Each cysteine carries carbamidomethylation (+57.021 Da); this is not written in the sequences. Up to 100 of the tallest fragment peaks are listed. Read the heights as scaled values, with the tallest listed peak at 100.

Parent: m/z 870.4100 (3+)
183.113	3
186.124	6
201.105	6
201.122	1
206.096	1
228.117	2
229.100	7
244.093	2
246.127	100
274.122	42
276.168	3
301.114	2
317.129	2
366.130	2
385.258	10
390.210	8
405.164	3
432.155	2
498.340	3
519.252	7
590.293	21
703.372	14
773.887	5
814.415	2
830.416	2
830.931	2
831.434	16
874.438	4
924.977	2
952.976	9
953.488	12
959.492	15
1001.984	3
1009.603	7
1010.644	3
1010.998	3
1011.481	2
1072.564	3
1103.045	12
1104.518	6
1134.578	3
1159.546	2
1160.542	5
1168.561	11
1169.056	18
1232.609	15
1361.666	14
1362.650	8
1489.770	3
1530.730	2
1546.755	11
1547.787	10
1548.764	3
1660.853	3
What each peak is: 183.113 int(SL-H2O) | 186.124 int(GK) | 201.122 int(SL) | 244.093 int(QD) | 246.127 a2 | 274.122 b2 | 276.168 y2 | 301.114 int(GQD) | 317.129 int(MGQ) | 390.210 y3 | 405.164 b3 | 432.155 int(MGQD) | 519.252 y4 | 590.293 y5 | 703.372 y6 | 773.887 y13++ | 814.415 y7-NH3 | 830.416 y14++ | 831.434 y7 | 952.976 y17++ | 959.492 y8 | 1001.984 y18-NH3++ | 1072.564 y9 | 1103.045 y20++ | 1159.546 y21-H2O++ | 1168.561 y21++ | 1169.056 y21++ 13C | 1232.609 y10 | 1361.666 y11 | 1489.770 y12 | 1546.755 y13
ID: CIMGQDGTSLGKECIQQLAENTR (confident)
Molecular formula: C104H177N33O39S3; Error: +1.5 ppm; Intensity explained: 77%; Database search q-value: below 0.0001; Precursor neutral mass: 2608.208 Da; Order taken from the database: C1-I2, G4-D6, G7-S9, T22-R23

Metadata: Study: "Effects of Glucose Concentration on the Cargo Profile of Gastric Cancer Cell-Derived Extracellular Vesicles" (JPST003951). This sample is of Mus musculus origin. EVs isolated from conditioned media of GAN-KP cells; proteins analysed by LC-MS/MS on a Q Exactive and searched against SwissProt Mus musculus. Proteins were proteolysed with trypsin. The instrument in this experiment was Q Exactive.